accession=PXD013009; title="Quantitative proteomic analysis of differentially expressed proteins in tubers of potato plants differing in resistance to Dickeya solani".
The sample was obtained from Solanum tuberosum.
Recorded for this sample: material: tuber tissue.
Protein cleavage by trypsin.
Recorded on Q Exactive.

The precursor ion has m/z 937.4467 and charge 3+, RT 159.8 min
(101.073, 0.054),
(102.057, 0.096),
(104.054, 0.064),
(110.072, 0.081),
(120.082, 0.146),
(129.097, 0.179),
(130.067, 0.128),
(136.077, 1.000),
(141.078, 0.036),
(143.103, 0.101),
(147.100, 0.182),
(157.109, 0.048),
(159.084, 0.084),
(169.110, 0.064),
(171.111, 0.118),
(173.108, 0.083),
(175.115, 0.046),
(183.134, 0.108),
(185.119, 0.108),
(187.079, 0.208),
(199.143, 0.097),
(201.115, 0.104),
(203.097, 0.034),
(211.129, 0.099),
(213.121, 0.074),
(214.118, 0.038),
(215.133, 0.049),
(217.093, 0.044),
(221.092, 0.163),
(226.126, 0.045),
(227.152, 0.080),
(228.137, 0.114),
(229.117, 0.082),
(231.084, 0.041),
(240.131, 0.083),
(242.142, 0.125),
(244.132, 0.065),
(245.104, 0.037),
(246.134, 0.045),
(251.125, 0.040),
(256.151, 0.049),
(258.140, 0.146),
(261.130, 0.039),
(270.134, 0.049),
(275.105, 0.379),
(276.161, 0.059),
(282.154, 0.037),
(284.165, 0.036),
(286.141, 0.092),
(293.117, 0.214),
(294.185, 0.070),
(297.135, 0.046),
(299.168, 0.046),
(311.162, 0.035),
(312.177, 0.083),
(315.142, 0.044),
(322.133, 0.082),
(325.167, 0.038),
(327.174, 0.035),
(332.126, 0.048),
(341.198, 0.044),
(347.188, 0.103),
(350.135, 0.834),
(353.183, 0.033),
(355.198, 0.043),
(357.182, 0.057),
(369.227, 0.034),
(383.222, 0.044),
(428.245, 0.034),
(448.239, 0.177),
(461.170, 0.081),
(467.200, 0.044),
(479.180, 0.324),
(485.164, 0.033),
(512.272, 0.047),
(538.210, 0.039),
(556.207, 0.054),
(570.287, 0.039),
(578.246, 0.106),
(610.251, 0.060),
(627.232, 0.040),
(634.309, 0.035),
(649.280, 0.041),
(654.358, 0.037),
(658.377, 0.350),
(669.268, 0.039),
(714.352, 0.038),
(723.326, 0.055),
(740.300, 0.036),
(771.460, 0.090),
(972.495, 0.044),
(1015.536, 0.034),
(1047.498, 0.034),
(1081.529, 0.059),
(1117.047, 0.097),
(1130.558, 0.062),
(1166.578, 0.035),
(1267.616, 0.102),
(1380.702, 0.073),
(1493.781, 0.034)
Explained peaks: y3 +AEK (347.188), y4 +T (448.239), y6 +PI (658.377), y7 +I (771.460), y9 +ED (1015.536), y10 +D (1130.558), y11 +H (1267.616), y11 2+ (634.309), y12 +L (1380.702), y13 +L (1493.781), y19 2+ (1081.529), y20 2+ +A (1117.047), y21 2+ +V (1166.578), b2 +(+42.01)-SY (293.117), b3 +G (350.135), b4 +E (479.180), b5 +V (578.246), b6 +A (649.280), y2-NH3 2+ (130.067), b2-H2O (275.105), b3-H2O (332.126), b4-H2O (461.170), a1 (102.057), internal VA (171.111), internal YG (221.092), internal EV (229.117), internal GEV (286.141), internal PITAE (512.272), imm H (110.072), imm Y (136.077)
Match: (+42.01)-SYGEVAC(+45.99)TYAALLLHDEDIPITAEK
ID confidence: high
Modified residues: acetylation on the N-terminus and methylthio (MMTS) blocking on C7
Mass error: -0.3 ppm
Intensity explained: 53%
Bonds covered: 14 of 24
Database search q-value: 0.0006